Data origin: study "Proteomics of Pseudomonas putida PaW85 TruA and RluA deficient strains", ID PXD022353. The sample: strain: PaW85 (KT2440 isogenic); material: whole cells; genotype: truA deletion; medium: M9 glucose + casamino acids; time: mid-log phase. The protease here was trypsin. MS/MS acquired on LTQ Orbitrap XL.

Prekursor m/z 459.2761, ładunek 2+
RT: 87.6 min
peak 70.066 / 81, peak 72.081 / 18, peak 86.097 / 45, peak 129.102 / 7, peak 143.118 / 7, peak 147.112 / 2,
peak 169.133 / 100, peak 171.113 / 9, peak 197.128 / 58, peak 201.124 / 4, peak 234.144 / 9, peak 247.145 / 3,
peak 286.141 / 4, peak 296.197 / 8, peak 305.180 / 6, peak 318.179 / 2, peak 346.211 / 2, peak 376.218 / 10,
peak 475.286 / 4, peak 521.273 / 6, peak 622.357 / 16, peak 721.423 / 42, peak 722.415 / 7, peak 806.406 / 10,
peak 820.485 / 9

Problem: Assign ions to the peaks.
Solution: 147.112 is y1, 234.144 is y2, 305.180 is y3, 376.218 is y4, 475.286 is y5, 622.357 is y6, 721.423 is y7, 820.485 is y8, 197.128 is b2, 296.197 is b3, 129.102 is y1-H2O, 169.133 is a2, 143.118 is VA-CO internal, 171.113 is VA internal, 247.145 is VF internal, 318.179 is FVA internal, 346.211 is VVF internal, 70.066 is imm(P), 72.081 is imm(V)

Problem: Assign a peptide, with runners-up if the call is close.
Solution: PVVFVAASK, almost certain

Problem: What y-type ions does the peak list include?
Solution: y1, y2, y3, y4, y5, y6, y7 and y8.